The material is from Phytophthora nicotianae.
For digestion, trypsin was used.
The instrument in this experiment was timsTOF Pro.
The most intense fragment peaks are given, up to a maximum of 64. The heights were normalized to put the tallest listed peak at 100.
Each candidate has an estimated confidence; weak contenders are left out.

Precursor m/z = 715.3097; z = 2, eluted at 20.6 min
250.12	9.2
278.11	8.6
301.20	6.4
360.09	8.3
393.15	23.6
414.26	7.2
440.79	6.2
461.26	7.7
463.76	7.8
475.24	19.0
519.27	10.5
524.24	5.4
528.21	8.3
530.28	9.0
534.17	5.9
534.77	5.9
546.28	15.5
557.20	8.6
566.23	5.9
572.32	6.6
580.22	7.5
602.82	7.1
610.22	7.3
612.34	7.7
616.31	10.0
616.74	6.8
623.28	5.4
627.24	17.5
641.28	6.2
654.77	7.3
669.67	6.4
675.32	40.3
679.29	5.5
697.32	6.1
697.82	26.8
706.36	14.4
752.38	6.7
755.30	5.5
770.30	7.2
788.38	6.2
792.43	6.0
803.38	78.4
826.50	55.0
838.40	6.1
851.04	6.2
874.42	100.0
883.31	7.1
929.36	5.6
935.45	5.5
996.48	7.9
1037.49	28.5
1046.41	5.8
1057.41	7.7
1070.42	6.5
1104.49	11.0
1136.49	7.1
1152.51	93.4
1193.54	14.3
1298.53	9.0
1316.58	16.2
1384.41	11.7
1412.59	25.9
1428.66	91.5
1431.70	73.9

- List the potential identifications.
  NYDYAQEAWNR
Assignment confidence: very strong, 99%

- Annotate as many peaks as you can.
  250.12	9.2 [a(2)]
278.11	8.6 [b(2)]
301.20	6.4 [unassigned]
360.09	8.3 [unassigned]
393.15	23.6 [unassigned]
414.26	7.2 [unassigned]
440.79	6.2 [unassigned]
461.26	7.7 [unassigned]
463.76	7.8 [unassigned]
475.24	19.0 [unassigned]
519.27	10.5 [unassigned]
524.24	5.4 [unassigned]
528.21	8.3 [unassigned]
530.28	9.0 [unassigned]
534.17	5.9 [unassigned]
534.77	5.9 [unassigned]
546.28	15.5 [y(4)]
557.20	8.6 [unassigned]
566.23	5.9 [unassigned]
572.32	6.6 [unassigned]
580.22	7.5 [unassigned]
602.82	7.1 [unassigned]
610.22	7.3 [b(5)-17]
612.34	7.7 [unassigned]
616.31	10.0 [unassigned]
616.74	6.8 [unassigned]
623.28	5.4 [unassigned]
627.24	17.5 [b(5)]
641.28	6.2 [unassigned]
654.77	7.3 [unassigned]
669.67	6.4 [unassigned]
675.32	40.3 [y(5)]
679.29	5.5 [unassigned]
697.32	6.1 [unassigned]
697.82	26.8 [unassigned]
706.36	14.4 [unassigned]
752.38	6.7 [unassigned]
755.30	5.5 [b(6)]
770.30	7.2 [unassigned]
788.38	6.2 [unassigned]
792.43	6.0 [unassigned]
803.38	78.4 [y(6)]
826.50	55.0 [unassigned]
838.40	6.1 [unassigned]
851.04	6.2 [unassigned]
874.42	100.0 [y(7)]
883.31	7.1 [unassigned]
929.36	5.6 [unassigned]
935.45	5.5 [unassigned]
996.48	7.9 [unassigned]
1037.49	28.5 [y(8)]
1046.41	5.8 [unassigned]
1057.41	7.7 [unassigned]
1070.42	6.5 [unassigned]
1104.49	11.0 [unassigned]
1136.49	7.1 [unassigned]
1152.51	93.4 [y(9)]
1193.54	14.3 [unassigned]
1298.53	9.0 [unassigned]
1316.58	16.2 [unassigned]
1384.41	11.7 [unassigned]
1412.59	25.9 [unassigned]
1428.66	91.5 [unassigned]
1431.70	73.9 [unassigned]

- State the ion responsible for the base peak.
  The identity of the m/z 874.42 peak is y(7): the last 7 residues (AQEAWNR), charge 1+.

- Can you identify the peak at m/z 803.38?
  The m/z 803.38 peak is y(6), meaning the last 6 residues (QEAWNR), charge 1+.